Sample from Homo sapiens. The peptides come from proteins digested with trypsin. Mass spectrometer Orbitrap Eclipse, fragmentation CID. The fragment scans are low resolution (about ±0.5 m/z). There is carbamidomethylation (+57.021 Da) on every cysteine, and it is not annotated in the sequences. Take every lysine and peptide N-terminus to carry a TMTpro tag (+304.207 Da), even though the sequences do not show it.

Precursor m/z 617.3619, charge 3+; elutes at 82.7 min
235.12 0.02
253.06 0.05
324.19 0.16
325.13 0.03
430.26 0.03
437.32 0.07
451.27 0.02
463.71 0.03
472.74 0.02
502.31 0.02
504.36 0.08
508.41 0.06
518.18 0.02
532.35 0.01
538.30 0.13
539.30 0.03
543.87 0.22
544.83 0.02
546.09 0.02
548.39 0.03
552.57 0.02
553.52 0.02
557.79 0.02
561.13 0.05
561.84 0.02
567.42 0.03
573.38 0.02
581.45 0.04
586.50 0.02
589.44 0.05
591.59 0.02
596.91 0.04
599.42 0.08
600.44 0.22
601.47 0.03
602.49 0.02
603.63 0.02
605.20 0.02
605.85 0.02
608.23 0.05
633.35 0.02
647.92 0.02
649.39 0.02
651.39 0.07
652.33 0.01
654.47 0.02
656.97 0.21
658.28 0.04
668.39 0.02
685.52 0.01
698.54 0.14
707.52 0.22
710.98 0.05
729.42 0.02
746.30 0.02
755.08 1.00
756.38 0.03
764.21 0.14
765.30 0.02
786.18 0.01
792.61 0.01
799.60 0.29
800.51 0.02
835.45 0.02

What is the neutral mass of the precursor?
First m/z − 1.00728, then × 3: 1849.064 Da.

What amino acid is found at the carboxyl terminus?
Residue: histidine (H).

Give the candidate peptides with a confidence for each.
* QALPTEAAILTLAPH: confident

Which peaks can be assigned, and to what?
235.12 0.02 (y2-18)
253.06 0.05 (y2)
324.19 0.16 (y3)
325.13 0.03 (?)
430.26 0.03 (?)
437.32 0.07 (y4)
451.27 0.02 (?)
463.71 0.03 (?)
472.74 0.02 (?)
502.31 0.02 (?)
504.36 0.08 (b2)
508.41 0.06 (b7^2+)
518.18 0.02 (?)
532.35 0.01 (?)
538.30 0.13 (y5)
539.30 0.03 (y5 13C)
543.87 0.22 (b8^2+)
544.83 0.02 (?)
546.09 0.02 (?)
548.39 0.03 (?)
552.57 0.02 (?)
553.52 0.02 (?)
557.79 0.02 (?)
561.13 0.05 (?)
561.84 0.02 (?)
567.42 0.03 (?)
573.38 0.02 (?)
581.45 0.04 (?)
586.50 0.02 (?)
589.44 0.05 (a3)
591.59 0.02 (?)
596.91 0.04 (?)
599.42 0.08 (b3-18)
600.44 0.22 (b9^2+ or b3-17)
601.47 0.03 (?)
602.49 0.02 (?)
603.63 0.02 (?)
605.20 0.02 (?)
605.85 0.02 (?)
608.23 0.05 (?)
633.35 0.02 (?)
647.92 0.02 (b10-18^2+)
649.39 0.02 (?)
651.39 0.07 (y6)
652.33 0.01 (y6 13C)
654.47 0.02 (?)
656.97 0.21 (b10^2+)
658.28 0.04 (?)
668.39 0.02 (?)
685.52 0.01 (?)
698.54 0.14 (b11-18^2+)
707.52 0.22 (b11^2+)
710.98 0.05 (?)
729.42 0.02 (?)
746.30 0.02 (?)
755.08 1.00 (b12-18^2+)
756.38 0.03 (?)
764.21 0.14 (b12^2+)
765.30 0.02 (?)
786.18 0.01 (?)
792.61 0.01 (?)
799.60 0.29 (b13^2+)
800.51 0.02 (?)
835.45 0.02 (?)